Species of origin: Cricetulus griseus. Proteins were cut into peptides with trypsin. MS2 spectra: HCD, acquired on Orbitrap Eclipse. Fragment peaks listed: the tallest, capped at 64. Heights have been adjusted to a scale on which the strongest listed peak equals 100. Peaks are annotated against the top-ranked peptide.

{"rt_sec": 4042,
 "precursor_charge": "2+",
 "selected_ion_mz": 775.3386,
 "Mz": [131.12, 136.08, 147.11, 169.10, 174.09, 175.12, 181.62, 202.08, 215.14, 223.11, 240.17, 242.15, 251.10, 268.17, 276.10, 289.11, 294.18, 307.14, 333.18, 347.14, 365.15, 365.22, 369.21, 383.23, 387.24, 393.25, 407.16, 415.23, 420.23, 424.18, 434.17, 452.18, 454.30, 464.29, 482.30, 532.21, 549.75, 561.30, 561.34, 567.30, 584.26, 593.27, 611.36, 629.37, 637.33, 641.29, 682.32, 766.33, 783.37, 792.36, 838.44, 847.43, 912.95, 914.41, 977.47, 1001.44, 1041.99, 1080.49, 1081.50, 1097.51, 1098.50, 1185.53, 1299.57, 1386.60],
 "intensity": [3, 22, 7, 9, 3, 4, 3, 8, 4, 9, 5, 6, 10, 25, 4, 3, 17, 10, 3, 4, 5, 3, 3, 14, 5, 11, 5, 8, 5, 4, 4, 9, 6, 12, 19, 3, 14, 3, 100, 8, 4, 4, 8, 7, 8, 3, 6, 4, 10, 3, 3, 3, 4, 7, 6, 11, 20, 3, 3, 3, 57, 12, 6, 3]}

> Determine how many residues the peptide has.
It contains 13 residues.

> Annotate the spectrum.
147.11 is y1 | 307.14 is y2 | 420.23 is y3 | 567.30 is y4 | 682.32 is y5 | 783.37 is y6 | 914.41 is y7 | 1001.44 is y8 | 1098.50 is y9 | 549.75 is y9++ | 1185.53 is y10 | 593.27 is y10++ | 1299.57 is y11 | 1386.60 is y12 | 251.10 is b2 | 365.15 is b3 | 452.18 is b4 | 1080.49 is y9-H2O | 584.26 is y10-H2O++ | 641.29 is y11-H2O++ | 347.14 is b3-H2O | 434.17 is b4-H2O | 532.21 is b5-NH3 | 223.11 is a2 | 424.18 is a4 | 766.33 is p-H2O++ | 174.09 is SN-CO internal | 202.08 is SN internal | 289.11 is SNS internal | 136.08 is Imm-Y

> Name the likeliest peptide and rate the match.
YSNSPSMTDFLC(cam)K (prob. 0.99)

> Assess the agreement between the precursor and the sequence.
Calculated m/z: 775.3367; error: +2.4 ppm.

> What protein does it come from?
1-acyl-sn-glycerol-3-phosphate acyltransferase epsilon isoform X3 (Agpat5, A0A8C2MM23), residues 242 to 254; number of other genes with the same peptide: 2.

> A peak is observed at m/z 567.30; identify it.
At m/z 567.30 the ion is y4, which denotes the last 4 residues (FLCK), charge 1+.